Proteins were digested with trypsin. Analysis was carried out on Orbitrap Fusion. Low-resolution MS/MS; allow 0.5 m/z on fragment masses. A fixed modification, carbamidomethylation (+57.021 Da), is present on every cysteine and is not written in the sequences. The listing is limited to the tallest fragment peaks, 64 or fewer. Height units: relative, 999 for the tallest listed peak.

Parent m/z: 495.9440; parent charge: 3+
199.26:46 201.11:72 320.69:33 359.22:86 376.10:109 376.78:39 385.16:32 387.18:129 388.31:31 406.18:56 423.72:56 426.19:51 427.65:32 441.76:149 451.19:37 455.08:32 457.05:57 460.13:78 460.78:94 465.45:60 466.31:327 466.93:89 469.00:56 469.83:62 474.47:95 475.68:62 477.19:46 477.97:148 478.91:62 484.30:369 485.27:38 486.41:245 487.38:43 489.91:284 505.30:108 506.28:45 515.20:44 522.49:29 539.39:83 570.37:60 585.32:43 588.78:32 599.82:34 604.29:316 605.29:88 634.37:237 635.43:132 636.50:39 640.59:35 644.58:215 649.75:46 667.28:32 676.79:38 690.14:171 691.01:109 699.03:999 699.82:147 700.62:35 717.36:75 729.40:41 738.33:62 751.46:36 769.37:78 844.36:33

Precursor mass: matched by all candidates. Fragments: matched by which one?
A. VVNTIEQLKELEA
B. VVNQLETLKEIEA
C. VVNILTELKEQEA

The peptide is VVNILTELKEQEA (C).

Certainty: 99%
Fragment annotation:
  199.26 b2+
  201.11 y2-H2O+
  359.22 y6++
  423.72 y7++
  426.19 b4+
  441.76 b8++
  474.47 y8++
  489.91 parent-H2O+++
  539.39 b5+
  570.37 b10++
  604.29 y5+
  605.29 y5+ isotope
  634.37 b11++
  644.58 y11++
  690.14 b12-H2O++
  699.03 b12++
  717.36 y6+
  769.37 b7+